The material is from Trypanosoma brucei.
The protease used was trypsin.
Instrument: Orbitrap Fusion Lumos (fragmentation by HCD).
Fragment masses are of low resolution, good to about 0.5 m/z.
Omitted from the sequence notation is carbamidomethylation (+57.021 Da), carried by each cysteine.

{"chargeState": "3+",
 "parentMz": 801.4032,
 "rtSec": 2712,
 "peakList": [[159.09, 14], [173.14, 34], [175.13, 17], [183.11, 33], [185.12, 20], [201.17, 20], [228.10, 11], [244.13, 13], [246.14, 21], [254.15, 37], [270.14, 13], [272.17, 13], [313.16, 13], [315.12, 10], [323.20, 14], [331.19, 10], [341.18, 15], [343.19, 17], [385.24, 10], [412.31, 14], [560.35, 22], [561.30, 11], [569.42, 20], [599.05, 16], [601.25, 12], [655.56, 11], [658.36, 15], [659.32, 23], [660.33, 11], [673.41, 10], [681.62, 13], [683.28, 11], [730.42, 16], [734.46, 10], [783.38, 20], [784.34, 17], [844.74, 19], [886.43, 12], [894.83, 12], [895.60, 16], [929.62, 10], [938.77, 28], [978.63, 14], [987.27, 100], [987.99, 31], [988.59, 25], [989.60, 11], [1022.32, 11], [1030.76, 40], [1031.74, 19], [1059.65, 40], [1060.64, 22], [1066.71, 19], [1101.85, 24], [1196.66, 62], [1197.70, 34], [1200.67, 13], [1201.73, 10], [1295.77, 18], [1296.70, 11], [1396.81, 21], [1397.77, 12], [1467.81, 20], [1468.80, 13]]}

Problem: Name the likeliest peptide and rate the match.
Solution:
#1 VTAASPSTGYATVHAEEEAEIIR, probability 0.99

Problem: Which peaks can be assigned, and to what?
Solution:
| m/z | ion |
|---|---|
| 173.14 | a2 |
| 175.13 | y1 |
| 183.11 | b2-H2O |
| 201.17 | b2 |
| 254.15 | b3-H2O |
| 272.17 | b3 |
| 343.19 | b4 |
| 412.31 | b5-H2O |
| 599.05 | y10++ |
| 730.42 | y6 |
| 734.46 | y13++ |
| 844.74 | y15++ |
| 929.62 | y17-H2O++ |
| 938.77 | y17++ |
| 987.27 | y18++ |
| 988.59 | y8 |
| 989.60 | y8 13C |
| 1030.76 | y19++ |
| 1059.65 | y9 |
| 1060.64 | y9 13C |
| 1101.85 | y21++ |
| 1196.66 | y10 |
| 1197.70 | y10 13C |
| 1295.77 | y11 |
| 1296.70 | y11 13C |
| 1396.81 | y12 |
| 1397.77 | y12 13C |
| 1467.81 | y13 |
| 1468.80 | y13 13C |

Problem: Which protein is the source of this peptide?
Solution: 2-oxoglutarate dehydrogenase subunit, putative (Tb11.47.0004, Q387A7), residues 982 to 1004.

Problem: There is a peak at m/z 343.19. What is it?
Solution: m/z 343.19 is assigned as b4, that is, the first 4 residues (VTAA), charge 1+.